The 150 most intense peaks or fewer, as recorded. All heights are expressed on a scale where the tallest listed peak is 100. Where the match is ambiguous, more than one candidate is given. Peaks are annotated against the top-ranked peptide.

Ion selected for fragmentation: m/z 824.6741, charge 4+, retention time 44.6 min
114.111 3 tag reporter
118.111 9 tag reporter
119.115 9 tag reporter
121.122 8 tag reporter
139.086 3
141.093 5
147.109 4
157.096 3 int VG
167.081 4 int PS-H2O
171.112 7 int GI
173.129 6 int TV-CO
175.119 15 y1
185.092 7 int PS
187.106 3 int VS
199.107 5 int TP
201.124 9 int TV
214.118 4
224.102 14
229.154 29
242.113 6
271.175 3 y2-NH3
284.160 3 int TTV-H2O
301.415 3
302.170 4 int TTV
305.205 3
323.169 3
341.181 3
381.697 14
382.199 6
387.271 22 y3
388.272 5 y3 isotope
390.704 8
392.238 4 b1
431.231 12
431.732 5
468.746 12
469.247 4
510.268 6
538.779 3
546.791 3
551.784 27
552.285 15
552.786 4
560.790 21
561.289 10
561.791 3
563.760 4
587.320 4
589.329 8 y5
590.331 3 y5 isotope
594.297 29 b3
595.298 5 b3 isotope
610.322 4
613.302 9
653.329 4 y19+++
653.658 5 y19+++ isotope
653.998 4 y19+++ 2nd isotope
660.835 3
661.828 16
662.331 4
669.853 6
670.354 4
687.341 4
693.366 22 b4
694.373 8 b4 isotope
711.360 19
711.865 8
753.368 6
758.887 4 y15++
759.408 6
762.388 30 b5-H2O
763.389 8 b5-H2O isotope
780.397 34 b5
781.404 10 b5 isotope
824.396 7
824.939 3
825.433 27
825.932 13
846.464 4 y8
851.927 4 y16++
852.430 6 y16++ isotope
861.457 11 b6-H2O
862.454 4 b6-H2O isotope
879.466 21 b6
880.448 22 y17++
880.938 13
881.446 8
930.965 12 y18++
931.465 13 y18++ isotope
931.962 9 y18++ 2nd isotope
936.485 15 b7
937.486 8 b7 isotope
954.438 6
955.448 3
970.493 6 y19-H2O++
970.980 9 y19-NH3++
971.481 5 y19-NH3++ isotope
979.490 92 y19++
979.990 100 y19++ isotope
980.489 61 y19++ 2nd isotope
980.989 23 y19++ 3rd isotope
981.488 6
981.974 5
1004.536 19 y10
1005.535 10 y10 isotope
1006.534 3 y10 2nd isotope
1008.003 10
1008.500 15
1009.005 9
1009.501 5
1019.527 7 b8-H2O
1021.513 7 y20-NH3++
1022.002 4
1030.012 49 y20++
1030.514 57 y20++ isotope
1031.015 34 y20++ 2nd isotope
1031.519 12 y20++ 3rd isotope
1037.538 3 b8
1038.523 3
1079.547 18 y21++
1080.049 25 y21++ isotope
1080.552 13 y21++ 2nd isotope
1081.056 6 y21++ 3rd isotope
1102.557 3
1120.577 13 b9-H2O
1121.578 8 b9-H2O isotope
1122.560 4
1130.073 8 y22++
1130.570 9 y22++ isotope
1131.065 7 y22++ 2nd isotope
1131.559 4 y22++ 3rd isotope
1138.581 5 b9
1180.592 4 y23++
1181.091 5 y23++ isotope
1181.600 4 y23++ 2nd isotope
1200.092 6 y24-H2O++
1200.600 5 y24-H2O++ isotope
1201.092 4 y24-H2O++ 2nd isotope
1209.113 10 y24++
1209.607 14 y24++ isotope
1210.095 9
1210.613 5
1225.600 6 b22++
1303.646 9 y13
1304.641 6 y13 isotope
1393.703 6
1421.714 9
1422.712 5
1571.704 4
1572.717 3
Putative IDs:
1) [+304.2054]-SSDVSVGTTVTPTGWGRPSDSASGISDVLR [0.99]
Modifications: an iTRAQ 8-plex tag on the N-terminus
Monoisotopic mass: 3294.6635 Da
Precursor error: +1.2 ppm
Explained intensity: 68%
Cleavages seen: 20 of 29
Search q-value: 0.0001
Precursor neutral mass: 3294.667 Da
Peptide ends: one end was not made by the enzyme
Order not shown by the fragments: S2-D3, G16-R17, P18-D20, S21-A22, S23-I25, S26-D27, V28-L29

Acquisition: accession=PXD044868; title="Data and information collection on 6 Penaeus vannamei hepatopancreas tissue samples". The sample is from Penaeus vannamei. Sample details: material: hepatopancreas; treatment: white spot syndrome virus infection; time: 12 h post infection. The protein sample was treated with trypsin for digestion. Source instrument: Q Exactive HF.